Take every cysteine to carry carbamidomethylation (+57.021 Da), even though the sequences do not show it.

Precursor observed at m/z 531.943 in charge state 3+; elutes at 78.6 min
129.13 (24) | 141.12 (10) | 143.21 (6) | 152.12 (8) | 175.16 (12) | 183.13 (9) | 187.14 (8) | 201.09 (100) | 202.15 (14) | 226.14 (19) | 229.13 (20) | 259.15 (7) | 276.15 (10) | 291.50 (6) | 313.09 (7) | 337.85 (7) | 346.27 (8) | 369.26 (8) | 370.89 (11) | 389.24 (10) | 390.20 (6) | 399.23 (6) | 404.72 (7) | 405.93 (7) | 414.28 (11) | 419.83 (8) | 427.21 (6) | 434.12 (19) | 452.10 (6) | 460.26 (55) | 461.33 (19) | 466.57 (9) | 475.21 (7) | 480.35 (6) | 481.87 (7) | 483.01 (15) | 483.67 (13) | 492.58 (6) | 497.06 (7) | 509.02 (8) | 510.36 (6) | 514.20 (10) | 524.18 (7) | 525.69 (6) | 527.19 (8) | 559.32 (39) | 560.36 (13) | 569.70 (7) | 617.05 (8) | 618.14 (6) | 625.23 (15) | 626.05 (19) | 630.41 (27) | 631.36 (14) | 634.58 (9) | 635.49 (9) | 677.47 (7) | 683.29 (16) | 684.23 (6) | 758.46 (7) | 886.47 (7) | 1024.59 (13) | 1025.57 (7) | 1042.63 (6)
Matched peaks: y1 +R (175.16) | y2 +T (276.15) | y3 +I (389.24) | y4 +A (460.26) | y5 +V (559.32) | y6 +A (630.41) | y7 +Q (758.46) | y8 +Q (886.47) | y9^2 +S(ph) (527.19) | y12^2 +PKS (683.29) | b2 +DL (229.13) | b8^2 (483.01) | y2-NH3 (259.15) | y7-H2O^2 (370.89) | y10-H3PO4 (1042.63) | y11-H2O^2 (626.05) | b5-NH3 (524.18) | a2 (201.09) | y12-H3PO4^2 or y11^2 (634.58) | y4 13C (461.33) | y5 13C (560.36) | y6 13C (631.36)
Candidate sequences:
  DLPKSS(ph)QQAVAITR, likely, 75%
  DLPKS(ph)SQQAVAITR, unlikely, 25%
Source protein: Pre-mRNA-processing factor 19 (PRP19, P32523)
Position in protein: 136-149
Observed mass: 1592.807 Da

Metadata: The sample was taken from Saccharomyces cerevisiae. Proteolysis was carried out with trypsin. The instrument used was Orbitrap Fusion Lumos. MS2 resolution: low (0.5 m/z tolerance).